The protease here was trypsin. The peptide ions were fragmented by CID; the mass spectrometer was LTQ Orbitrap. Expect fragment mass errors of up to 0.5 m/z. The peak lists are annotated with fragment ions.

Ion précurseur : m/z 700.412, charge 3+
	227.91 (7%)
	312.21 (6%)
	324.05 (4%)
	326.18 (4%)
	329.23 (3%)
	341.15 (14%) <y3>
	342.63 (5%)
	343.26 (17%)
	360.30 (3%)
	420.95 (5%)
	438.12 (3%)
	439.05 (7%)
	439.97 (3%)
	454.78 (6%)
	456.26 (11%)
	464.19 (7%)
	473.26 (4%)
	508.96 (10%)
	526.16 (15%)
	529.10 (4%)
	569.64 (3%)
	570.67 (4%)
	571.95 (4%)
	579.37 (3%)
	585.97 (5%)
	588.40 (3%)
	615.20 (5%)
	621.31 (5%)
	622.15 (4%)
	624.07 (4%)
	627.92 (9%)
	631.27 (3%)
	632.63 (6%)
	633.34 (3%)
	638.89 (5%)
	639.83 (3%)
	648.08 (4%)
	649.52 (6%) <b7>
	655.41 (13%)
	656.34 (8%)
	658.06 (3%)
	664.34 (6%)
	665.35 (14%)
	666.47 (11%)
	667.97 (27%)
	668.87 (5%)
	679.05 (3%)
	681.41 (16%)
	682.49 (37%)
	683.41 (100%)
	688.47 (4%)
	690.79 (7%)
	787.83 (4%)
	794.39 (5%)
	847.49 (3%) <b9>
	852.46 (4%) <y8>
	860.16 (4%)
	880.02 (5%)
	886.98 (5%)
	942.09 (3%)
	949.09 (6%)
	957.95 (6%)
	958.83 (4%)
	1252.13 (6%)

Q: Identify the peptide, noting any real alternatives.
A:
* ALAAGKHVVSANKDLVALHGK (99%)

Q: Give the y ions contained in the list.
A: y3 and y8.

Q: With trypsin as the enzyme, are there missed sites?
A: Missed cleavage count: 2; located after K6 and K13.